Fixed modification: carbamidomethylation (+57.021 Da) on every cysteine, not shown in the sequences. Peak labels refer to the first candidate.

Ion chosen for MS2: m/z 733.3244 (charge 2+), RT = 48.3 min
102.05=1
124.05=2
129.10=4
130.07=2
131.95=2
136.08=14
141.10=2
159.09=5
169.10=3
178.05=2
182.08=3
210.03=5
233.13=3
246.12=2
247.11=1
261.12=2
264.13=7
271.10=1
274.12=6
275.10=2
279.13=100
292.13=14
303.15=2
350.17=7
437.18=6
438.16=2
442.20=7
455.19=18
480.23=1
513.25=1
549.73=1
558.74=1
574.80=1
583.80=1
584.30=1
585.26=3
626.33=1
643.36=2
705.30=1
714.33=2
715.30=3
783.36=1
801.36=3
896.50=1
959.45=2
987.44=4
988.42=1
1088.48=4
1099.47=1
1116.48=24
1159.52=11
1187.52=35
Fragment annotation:
102.05	Imm-E
136.08	Imm-Y
141.10	internal-AP-CO
159.09	Imm-W
169.10	internal-AP
182.08	y(1)
246.12	internal-SW-CO
261.12	y(2)-H2O
274.12	internal-SW
279.13	y(2)
350.17	y(3)
513.25	b(5)
558.74	b(11)^2
585.26	b(12)-H2O^2
714.33	b(8)
801.36	b(9)
959.45	a(10)
987.44	b(10)
1088.48	a(11)
1116.48	b(11)
1159.52	a(12)
1187.52	b(12)
First choice: GGRNQGGSSWEAPY
Confidence: 99%
Close rivals: nothing close
Mods: none
Intensity explained: 71%
Source protein: DBIRD complex subunit ZNF326 (ZNF326, Q5BKZ1)
Residues: 123-136
Protein's organism: Homo sapiens

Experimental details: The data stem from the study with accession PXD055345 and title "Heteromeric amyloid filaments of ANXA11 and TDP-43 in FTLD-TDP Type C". Organism of origin: Homo sapiens. Sample conditions: material: prefrontal cortex, sarkosyl-insoluble filament extract; clinical group: FTLD-TDP type C; extract: sarkosyl-insoluble, chymotrypsin digest; fraction: 2. The digest was prepared with chymotrypsin. How were the spectra acquired? On Q Exactive Plus, using HCD.